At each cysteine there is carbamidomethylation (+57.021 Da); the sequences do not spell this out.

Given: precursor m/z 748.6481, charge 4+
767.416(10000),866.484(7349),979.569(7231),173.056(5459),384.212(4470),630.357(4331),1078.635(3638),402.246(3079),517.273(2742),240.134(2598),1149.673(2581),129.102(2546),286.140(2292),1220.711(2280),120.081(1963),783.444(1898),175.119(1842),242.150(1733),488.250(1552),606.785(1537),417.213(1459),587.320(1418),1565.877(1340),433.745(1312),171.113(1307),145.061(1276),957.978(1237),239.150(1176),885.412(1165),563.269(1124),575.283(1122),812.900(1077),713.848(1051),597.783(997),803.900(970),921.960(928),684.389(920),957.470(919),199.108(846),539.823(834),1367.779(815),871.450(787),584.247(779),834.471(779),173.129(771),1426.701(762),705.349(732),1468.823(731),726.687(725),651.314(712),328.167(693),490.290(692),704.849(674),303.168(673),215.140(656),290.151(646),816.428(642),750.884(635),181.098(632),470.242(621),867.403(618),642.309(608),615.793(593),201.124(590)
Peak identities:
175.119 y(1) +R
402.246 y(3) +NL
517.273 y(4) +D
630.357 y(5) +I
767.416 y(6) +H
384.212 y(6)++
866.484 y(7) +V
433.745 y(7)++
979.569 y(8) +L
490.290 y(8)++
1078.635 y(9) +V
539.823 y(9)++
1149.673 y(10) +A
1220.711 y(11) +A
1367.779 y(12) +F
684.389 y(12)++
1468.823 y(13) +T
1565.877 y(14) +P
783.444 y(14)++
173.056 b(1) +[Carbamyl]-E
286.140 b(2) +L
563.269 b(9)++
606.785 b(10)++ +S
1426.701 b(12) +LT
713.848 b(12)++
812.900 b(14)++ +PT
921.960 b(16)++ +FA
957.470 b(17)++ +A
597.783 b(10)-H2O++
704.849 b(12)-H2O++
803.900 b(14)-H2O++
145.061 a(1)
171.113 internal-AV
173.129 internal-SL-CO
181.098 internal-TP-H2O
199.108 internal-TP
201.124 internal-SL
215.140 internal-LT
242.150 internal-LQ
290.151 internal-FAA
417.213 internal-PTFA
488.250 internal-PTFAA
584.247 internal-PDSFH
587.320 internal-PTFAAV
120.081 F immonium
705.349 b(12)-H2O++ isotope
957.978 b(17)++ isotope
Possible identities:
1. [Carbamyl]-ELQKPDSFHSLTPTFAAVLVHIDNLR: 0.99
Modified residues: carbamylation on the N-terminus | Monoisotopic mass: 2990.5614 Da | Mass error: +0.6 ppm | Explained intensity: 85% | Backbone bonds with an ion: 17 of 25 | Protein match: GDH/6PGL endoplasmic bifunctional protein (H6PD, O95479) | Protein positions: 323-348 | Taxon: Homo sapiens | Precursor neutral mass: 2990.563 Da | Residues the ladder does not order: Q3-H9, L11-T12, N24-L25

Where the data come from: This sample is of Homo sapiens origin. Conditions of this sample: clinical group: histologically normal; time: adult; material: natural killer cells; extract: basic reversed-phase peptide fractionation; method: basic reversed-phase fractionation, LTQ Orbitrap Elite; fraction: 08. For digestion, trypsin was used. Method used for fragmentation: HCD.